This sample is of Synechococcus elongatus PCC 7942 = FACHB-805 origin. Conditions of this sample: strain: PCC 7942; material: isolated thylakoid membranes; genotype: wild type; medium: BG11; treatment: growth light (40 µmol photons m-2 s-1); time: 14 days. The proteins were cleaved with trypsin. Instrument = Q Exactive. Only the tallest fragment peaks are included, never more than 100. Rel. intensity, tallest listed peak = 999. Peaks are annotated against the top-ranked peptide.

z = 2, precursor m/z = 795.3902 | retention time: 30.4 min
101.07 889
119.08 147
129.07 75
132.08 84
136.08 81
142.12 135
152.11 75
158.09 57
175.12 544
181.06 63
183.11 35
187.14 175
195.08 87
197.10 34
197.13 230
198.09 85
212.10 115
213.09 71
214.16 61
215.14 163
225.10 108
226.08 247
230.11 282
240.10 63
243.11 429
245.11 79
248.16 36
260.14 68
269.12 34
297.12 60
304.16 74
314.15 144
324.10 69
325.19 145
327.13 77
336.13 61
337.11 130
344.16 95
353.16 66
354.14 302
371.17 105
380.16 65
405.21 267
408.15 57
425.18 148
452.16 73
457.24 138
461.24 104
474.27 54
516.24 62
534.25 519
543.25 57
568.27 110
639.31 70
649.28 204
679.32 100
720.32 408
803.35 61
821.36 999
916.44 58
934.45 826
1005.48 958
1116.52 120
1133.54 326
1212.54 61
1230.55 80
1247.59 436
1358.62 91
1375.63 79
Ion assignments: 101.07 -> Q immonium, 158.09 -> y1-NH3, 175.12 -> y1, 187.14 -> a2, 197.13 -> b2-H2O, 212.10 -> int(TQ-H2O), 215.14 -> b2, 230.11 -> int(TQ), 243.11 -> int(QN), 304.16 -> y2, 314.15 -> int(NQA), 325.19 -> b3-H2O, 344.16 -> int(TQN), 371.17 -> int(QNQ), 405.21 -> y3, 457.24 -> b4, 516.24 -> y4-H2O, 534.25 -> y4, 568.27 -> b5-NH3, 639.31 -> b6-NH3, 649.28 -> y5, 679.32 -> y12-H2O²⁺, 720.32 -> y6, 803.35 -> y7-H2O, 821.36 -> y7, 916.44 -> y8-H2O, 934.45 -> y8, 1005.48 -> y9, 1116.52 -> y10-NH3, 1133.54 -> y10, 1230.55 -> y11-NH3, 1247.59 -> y11, 1358.62 -> y12-NH3
Rank 1: LTQNQALTADETER
ID confidence: near certain
Modified residues: none
Elemental formula: C64H108N20O27
Observed mass: 1588.766 Da